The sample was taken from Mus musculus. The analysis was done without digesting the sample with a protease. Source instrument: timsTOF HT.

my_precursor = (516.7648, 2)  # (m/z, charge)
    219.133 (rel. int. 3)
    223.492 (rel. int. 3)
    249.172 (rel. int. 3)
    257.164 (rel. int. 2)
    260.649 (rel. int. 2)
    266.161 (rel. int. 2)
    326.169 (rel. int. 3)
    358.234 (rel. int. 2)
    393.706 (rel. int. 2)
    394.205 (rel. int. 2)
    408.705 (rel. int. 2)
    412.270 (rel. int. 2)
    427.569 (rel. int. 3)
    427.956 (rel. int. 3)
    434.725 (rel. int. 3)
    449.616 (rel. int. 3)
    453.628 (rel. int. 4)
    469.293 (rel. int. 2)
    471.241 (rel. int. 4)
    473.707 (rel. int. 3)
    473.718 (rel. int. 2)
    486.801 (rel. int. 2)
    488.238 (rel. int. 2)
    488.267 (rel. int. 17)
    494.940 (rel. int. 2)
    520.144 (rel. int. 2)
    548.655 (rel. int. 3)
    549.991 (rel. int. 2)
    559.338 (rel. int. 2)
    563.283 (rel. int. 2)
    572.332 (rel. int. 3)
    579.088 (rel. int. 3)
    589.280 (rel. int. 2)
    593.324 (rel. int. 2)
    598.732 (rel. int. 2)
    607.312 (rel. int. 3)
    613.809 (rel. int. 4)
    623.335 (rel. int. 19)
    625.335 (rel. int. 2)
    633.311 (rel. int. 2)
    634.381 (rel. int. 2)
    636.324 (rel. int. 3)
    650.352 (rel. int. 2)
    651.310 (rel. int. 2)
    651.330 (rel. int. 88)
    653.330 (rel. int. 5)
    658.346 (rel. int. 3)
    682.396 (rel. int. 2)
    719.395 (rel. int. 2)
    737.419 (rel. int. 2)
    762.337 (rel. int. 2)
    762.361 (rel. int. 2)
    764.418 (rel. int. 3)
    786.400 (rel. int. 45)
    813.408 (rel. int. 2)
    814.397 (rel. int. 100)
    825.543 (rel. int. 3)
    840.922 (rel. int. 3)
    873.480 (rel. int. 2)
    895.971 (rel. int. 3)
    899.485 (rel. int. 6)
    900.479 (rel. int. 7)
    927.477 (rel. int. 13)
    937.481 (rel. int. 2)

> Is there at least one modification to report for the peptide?
No, nothing to report.

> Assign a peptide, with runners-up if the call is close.
SRIMYYLS - 90%

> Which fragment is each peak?
219.133: y2
326.169: b5++
471.241: b4-NH3
488.267: b4
623.335: a5
651.330: b5
786.400: a6
814.397: b6
899.485: a7
927.477: b7

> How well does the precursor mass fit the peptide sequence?
That is an error of +3.9 ppm, since the calculated m/z is 516.7628.

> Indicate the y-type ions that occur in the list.
y2.

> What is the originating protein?
Flavin-containing monooxygenase 5 (Fmo5, P97872), residues 238 to 245.

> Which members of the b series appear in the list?
b4, b5, b6 and b7.